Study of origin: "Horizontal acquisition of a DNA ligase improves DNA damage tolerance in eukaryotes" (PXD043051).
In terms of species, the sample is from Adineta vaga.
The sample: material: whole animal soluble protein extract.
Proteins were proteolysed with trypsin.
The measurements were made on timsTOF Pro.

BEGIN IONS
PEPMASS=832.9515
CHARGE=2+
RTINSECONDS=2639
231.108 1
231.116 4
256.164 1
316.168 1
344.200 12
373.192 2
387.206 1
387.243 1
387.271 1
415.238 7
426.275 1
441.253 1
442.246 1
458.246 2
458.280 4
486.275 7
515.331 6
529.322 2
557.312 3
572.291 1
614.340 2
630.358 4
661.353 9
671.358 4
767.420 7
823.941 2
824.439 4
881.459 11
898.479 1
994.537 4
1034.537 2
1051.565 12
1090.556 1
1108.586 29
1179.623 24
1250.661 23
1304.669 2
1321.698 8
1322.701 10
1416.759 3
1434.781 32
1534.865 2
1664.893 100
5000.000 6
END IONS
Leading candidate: MVLAAAGGINHDQLVR
Confidence: 0.99
Modifications: none; Calculated monoisotopic mass: 1663.8828 Da; Precursor mass error: +3.4 ppm; Explained intensity: 93%; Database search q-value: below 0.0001; Neutral mass: 1663.888 Da; Order not shown by the fragments: M1-V2, L14-R16
Ion assignments:
231.116 b2
256.164 int(LAA)
344.200 b3
387.243 a4
387.271 y3
415.238 b4
458.280 a5
486.275 b5
515.331 y4
557.312 b6
614.340 b7
630.358 y5
661.353 y13++
671.358 b8
767.420 y6
823.941 precursor-H2O++
824.439 precursor-NH3++
881.459 y7
898.479 b10
994.537 y8
1034.537 y9-NH3
1051.565 y9
1108.586 y10
1179.623 y11
1250.661 y12
1304.669 y13-NH3
1321.698 y13
1322.701 y13 isotope
1434.781 y14
1664.893 precursor